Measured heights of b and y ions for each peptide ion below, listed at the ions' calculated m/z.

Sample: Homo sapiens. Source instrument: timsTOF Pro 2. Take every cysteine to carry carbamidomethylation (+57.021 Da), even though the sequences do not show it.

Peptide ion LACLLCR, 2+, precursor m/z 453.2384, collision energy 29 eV
335.150 = 19 <y2>
345.159 = 24 <b3>
448.234 = 32 <y3>
561.318 = 93 <y4>
721.348 = 100 <y5>
792.385 = 66 <y6>

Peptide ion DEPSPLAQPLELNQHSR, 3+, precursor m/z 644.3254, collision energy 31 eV
245.077 = 86 <b2>
399.210 = 60 <y3>
429.162 = 87 <b4>
526.214 = 5 <b5>
527.268 = 27 <y4>
547.291 = 74 <y9^2+>
641.311 = 56 <y5>
646.839 = 66 <y11^2+>
703.381 = 86 <y12^2+>
751.907 = 77 <y13^2+>
754.395 = 50 <y6>
795.423 = 100 <y14^2+>
843.950 = 53 <y15^2+>
883.438 = 13 <y7>
1093.575 = 34 <y9>

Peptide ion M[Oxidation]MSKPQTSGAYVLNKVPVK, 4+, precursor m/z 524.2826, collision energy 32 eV
343.234 = 52 <y3>
442.302 = 80 <y4>
518.234 = 83 <b10^2+>
570.397 = 27 <y5>
684.440 = 100 <y6>
797.524 = 35 <y7>
820.369 = 39 <b7>
896.593 = 50 <y8>
907.401 = 38 <b8>
964.423 = 43 <b9>
1035.460 = 58 <b10>
1059.656 = 33 <y9>
1198.523 = 35 <b11>

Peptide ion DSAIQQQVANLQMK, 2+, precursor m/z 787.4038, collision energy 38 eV
274.103 = 31 <b3>
278.153 = 27 <y2>
387.187 = 43 <b4>
406.212 = 19 <y3>
515.246 = 11 <b5>
519.296 = 23 <y4>
633.339 = 31 <y5>
643.305 = 15 <b6>
704.376 = 100 <y6>
771.363 = 25 <b7>
803.444 = 35 <y7>
870.432 = 14 <b8>
931.503 = 29 <y8>
941.469 = 19 <b9>
1055.512 = 10 <b10>
1059.562 = 19 <y9>
1168.596 = 18 <b11>
1187.620 = 23 <y10>
1296.654 = 16 <b12>
1300.704 = 8 <y11>

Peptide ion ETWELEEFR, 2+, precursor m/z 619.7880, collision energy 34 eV
322.187 = 91 <y2>
417.177 = 57 <b3>
451.230 = 40 <y3>
546.219 = 35 <b4>
580.273 = 100 <y4>
659.304 = 36 <b5>
693.357 = 88 <y5>
822.399 = 72 <y6>
1008.479 = 30 <y7>
1109.526 = 42 <y8>

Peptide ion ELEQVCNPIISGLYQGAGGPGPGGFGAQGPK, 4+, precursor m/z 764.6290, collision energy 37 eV
372.177 = 100 <b3>
429.246 = 81 <y4>
458.238 = 40 <y10^2+>
557.304 = 59 <y6>
599.304 = 48 <b5>
761.394 = 70 <y8>
801.887 = 30 <y18^2+>
818.416 = 52 <y9>
873.377 = 72 <b7>
915.468 = 72 <y10>
970.430 = 62 <b8>
972.490 = 57 <y11>
1069.542 = 81 <y12>
1183.585 = 62 <y14>
1439.703 = 60 <y17>